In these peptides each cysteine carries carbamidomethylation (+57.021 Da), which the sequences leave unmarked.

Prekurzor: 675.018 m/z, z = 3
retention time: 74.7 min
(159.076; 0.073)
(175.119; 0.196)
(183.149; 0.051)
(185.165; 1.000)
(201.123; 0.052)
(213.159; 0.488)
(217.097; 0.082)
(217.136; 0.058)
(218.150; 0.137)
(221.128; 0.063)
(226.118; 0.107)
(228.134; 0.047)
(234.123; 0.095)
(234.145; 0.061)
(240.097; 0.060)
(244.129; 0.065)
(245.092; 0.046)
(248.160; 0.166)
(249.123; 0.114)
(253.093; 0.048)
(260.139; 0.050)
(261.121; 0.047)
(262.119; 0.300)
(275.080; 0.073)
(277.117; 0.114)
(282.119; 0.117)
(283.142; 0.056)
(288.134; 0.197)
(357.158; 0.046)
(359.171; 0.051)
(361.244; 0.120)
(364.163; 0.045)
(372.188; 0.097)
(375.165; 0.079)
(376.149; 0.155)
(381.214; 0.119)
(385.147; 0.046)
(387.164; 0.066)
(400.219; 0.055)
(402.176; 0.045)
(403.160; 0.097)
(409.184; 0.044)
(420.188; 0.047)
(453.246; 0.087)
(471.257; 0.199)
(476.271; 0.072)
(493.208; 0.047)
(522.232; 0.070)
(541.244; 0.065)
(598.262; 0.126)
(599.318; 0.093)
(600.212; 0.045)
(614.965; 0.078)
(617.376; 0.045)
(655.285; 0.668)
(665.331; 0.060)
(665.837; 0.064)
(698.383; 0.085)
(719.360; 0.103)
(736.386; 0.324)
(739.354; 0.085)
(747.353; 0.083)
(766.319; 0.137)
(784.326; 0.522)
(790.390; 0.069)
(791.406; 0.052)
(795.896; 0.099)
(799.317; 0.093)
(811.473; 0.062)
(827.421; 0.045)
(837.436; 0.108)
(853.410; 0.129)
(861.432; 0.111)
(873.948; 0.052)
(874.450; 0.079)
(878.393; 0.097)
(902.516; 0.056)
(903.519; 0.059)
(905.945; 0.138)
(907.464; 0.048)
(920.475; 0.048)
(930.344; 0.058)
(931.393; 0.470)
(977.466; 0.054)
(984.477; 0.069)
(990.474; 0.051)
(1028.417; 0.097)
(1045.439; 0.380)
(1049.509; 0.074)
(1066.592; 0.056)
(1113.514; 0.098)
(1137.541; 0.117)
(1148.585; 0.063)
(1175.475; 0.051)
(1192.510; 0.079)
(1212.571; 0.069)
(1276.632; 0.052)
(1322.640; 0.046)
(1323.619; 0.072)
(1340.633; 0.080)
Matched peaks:
ion	m/z
y(2)	248.160
y(3)	361.244
y(4)	476.271
y(6)	736.386
y(7)	837.436
y(8)	984.477
y(9)	1113.514
y(10)	1212.571
y(11)	1340.633
y(16)++	905.945
b(2)	213.159
b(8)	811.473
y(6)-NH3	719.360
y(8)-CH4SO	920.475
y(9)-CH4SO	1049.509
y(10)-CH4SO	1148.585
y(11)-H2O	1322.640
y(11)-NH3	1323.619
y(15)-H2O++	861.432
y(16)-CH4SO++	873.948
a(2)	185.165
internal AGDK	372.188
internal PYD	376.149
internal GDKV	400.219
internal DKVQ	471.257
y(16)-CH4SO++ iso1	874.450
First choice: VLAGDKVQVEM(ox)TPYDLTK (99%)
Modified residues: oxidation on M11
Chemical formula: C89H147N21O30S
Monoisotopic mass: 2022.0343 Da
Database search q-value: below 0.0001
Protein match: Translation initiation factor IF-1 (infA, Q5LLF0)
Protein positions: 47-64
Precursor neutral mass: 2022.032 Da
Order not fixed by the main ion series: V1-L2, A3-V7, P13-Y14, T17-K18

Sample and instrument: Species listed for the study: Alteromonas macleodii and Ruegeria pomeroyi DSS-3. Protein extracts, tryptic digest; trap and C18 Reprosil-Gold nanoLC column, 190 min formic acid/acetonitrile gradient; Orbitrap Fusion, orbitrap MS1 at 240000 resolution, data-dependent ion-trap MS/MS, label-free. Recorded for this sample: strain: DSS-3; material: cells; medium: glucose + acetate. The protease used was trypsin. The measurements were made on Orbitrap Fusion.